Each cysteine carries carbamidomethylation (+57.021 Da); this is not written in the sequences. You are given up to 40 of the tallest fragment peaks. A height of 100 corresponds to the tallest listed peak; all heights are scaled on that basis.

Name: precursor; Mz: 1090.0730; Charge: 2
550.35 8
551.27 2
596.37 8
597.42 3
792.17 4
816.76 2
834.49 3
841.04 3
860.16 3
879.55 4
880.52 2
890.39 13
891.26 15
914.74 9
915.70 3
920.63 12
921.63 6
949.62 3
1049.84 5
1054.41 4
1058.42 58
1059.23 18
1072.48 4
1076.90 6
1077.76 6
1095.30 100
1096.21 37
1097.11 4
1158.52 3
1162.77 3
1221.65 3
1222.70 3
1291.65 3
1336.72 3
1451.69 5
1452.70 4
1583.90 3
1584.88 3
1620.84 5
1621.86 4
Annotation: 596.37 is y6 | 920.63 is y9 | 1162.77 is y11 | 860.16 is y16^2 | 1583.90 is b14 | 597.42 is y6 isotope | 921.63 is y9 isotope | 1584.88 is b14 isotope
Candidates, best first:
1. LM(+15.99)AEGAEWLNKPVQPPGLGR - 0.90
Modifications: oxidation on M2
Intensity explained: 11%
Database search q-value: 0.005
From protein: acetyl-CoA carboxytransferase (CHLRE_12g519100v5, A8J646)
Taxon: Chlamydomonas reinhardtii

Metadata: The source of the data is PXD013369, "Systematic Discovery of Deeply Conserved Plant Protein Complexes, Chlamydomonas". Derived from Chlamydomonas reinhardtii. Experimental condition: run type: fraction series; strain: UTEX 2337 (cell wall-less); material: whole cells; extract: nuclear extract (CelLytic PN kit); method: size exclusion fractionation (BioSep-SEC-s4000), Orbitrap Fusion; fraction: 27. Protease: trypsin. Fragment tolerance: 0.5 m/z.